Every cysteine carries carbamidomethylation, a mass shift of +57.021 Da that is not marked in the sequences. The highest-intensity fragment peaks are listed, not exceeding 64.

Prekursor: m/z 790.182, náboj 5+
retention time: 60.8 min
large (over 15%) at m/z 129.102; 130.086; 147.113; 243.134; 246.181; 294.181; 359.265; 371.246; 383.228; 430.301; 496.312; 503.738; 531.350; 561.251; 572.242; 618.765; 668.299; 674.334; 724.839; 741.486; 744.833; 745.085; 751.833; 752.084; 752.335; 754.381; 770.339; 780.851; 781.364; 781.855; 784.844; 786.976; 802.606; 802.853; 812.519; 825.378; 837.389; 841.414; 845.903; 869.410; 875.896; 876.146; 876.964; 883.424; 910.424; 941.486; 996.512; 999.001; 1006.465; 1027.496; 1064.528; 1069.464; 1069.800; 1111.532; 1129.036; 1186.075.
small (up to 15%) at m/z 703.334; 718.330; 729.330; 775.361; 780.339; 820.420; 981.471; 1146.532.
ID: [Carbamyl]-EQRDPTVHDDVLELEMDELNRHECMAPLTALVK
Posterior probability: 0.99
Competing matches: none found
Calculated monoisotopic mass: 3945.8659 Da; Intensity explained: 65%; Backbone bonds with an ion: 21 of 32; Protein match: DNA-dependent protein kinase catalytic subunit (PRKDC, P78527); Species: Homo sapiens; Observed mass: 3945.874 Da; Order taken from the database: E1-D4, P5-T6, E13-L14, N20-M25, P27-L28
Peak identities: 147.113 (y1), 246.181 (y2), 359.265 (y3), 430.301 (y4), 531.350 (y5), 741.486 (y7), 371.246 (y7 2+), 812.519 (y8), 820.420 (y14 2+), 876.964 (y15 2+), 941.486 (y16 2+), 999.001 (y17 2+), 1064.528 (y18 2+), 1129.036 (y19 2+), 572.242 (b4), 770.339 (b6), 869.410 (b7), 1006.465 (b8), 503.738 (b8 2+), 561.251 (b9 2+), 618.765 (b10 2+), 668.299 (b11 2+), 724.839 (b12 2+), 845.903 (b14 2+), 910.424 (b15 2+), 1069.464 (b26 3+), 129.102 (y1-H2O), 130.086 (y1-NH3), 752.335 (b6-H2O), 780.851 (b13-NH3 2+), 837.389 (b14-NH3 2+), 841.414 (a7), 243.134 (int LE), 383.228 (int APLT), 496.312 (int PLTAL), 1069.800 (b26 3+ 13C)

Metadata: The sample analysed here came from Homo sapiens. The sample: clinical group: histologically normal; time: fetal; material: testis; extract: basic reversed-phase peptide fractionation; method: basic reversed-phase fractionation, LTQ Orbitrap Elite; fraction: 05. Digestion of the proteins employed trypsin. Fragment ions were generated by HCD.